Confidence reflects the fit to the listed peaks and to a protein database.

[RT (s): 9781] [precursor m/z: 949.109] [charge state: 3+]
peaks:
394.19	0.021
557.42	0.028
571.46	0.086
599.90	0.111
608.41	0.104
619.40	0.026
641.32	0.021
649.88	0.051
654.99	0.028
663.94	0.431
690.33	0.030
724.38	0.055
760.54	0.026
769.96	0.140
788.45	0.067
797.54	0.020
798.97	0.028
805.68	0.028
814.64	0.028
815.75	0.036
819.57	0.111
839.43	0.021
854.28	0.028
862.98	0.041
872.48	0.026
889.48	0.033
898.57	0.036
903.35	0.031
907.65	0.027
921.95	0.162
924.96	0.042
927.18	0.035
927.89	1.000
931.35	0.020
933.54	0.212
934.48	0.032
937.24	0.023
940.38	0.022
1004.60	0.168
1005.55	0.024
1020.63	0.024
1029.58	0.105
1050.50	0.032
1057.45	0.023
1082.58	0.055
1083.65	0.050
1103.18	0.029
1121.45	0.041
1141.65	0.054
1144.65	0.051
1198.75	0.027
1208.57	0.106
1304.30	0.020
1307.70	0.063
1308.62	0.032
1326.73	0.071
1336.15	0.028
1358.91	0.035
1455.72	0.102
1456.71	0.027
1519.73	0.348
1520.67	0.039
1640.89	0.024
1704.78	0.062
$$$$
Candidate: (+229.16)-LEFAQDAHGQPDVSAFDFTSM(+15.99)MR (confidence 0.50) or (+229.16)-LEFAQDAHGQPDVSAFDFTSMM(+15.99)R (confidence 0.50)
Too few site-determining ions to place the modification firmly.
Protein's organism: Homo sapiens
Peak annotations (first sequence): 641.32 y5 | 788.45 y6 | 903.35 y7 | 1050.50 y8 | 1121.45 y9 | 1208.57 y10 | 1307.70 y11 | 1519.73 y13 | 760.54 y13^2 | 1704.78 y15 | 619.40 b3 | 690.33 b4 | 933.54 b6 | 1004.60 b7 | 1141.65 b8 | 571.46 b8^2 | 1198.75 b9 | 599.90 b9^2 | 1326.73 b10 | 663.94 b10^2 | 769.96 b12^2 | 819.57 b13^2 | 862.98 b14^2 | 898.57 b15^2 | 1029.58 b17^2 | 1103.18 b18^2 | 1336.15 b22^2 | 889.48 b15-18^2 | 1020.63 b17-18^2 | 1144.65 b19-18^2 | 934.48 b6 isotope | 1520.67 y13 isotope

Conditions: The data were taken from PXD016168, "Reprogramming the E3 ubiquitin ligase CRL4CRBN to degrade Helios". The specimen is from Homo sapiens. Experimental condition: run type: fraction series; strain: Jurkat; material: cells; health: T-cell acute lymphoblastic leukemia cell line; time: 4 hours; tmt channels: vehicle (DMSO) x3, ALV1 1 µM, ALV2 1 µM; fraction: 15. The peptides come from proteins digested with trypsin. Instrument and fragmentation method: Orbitrap Fusion Lumos, CID. Fragment m/z values are accurate only to about 0.5.